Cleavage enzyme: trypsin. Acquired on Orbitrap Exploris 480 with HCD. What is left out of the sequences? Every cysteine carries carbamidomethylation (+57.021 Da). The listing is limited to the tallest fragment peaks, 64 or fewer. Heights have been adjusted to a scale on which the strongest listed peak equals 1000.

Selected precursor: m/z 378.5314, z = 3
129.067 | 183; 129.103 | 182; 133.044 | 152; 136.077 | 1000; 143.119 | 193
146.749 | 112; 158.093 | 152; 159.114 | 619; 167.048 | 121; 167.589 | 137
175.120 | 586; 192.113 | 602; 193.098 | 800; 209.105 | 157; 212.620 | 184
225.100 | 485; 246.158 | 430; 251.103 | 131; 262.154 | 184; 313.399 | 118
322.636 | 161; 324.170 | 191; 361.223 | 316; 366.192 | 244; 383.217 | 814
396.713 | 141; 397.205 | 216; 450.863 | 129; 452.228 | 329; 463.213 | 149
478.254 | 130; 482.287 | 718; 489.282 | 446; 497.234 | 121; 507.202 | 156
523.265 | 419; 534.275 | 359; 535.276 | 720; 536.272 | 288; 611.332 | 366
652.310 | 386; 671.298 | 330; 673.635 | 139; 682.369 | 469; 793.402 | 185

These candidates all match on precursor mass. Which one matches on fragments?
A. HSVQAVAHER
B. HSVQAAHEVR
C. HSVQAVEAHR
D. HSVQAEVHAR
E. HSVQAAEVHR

HSVQAEVHAR, listed as D.

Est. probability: 99%
Fragment ions: 158.093 = y1-NH3 | 175.120 = y1 | 192.113 = y3^2 | 209.105 = internal HA | 225.100 = b2 | 246.158 = y2 | 324.170 = b3 | 366.192 = y3-NH3 | 383.217 = y3 | 396.713 = y7-H2O^2 | 397.205 = y7-NH3^2 | 452.228 = b4 | 482.287 = y4 | 523.265 = b5 | 611.332 = y5 | 652.310 = b6 | 682.369 = y6 | 793.402 = y7-NH3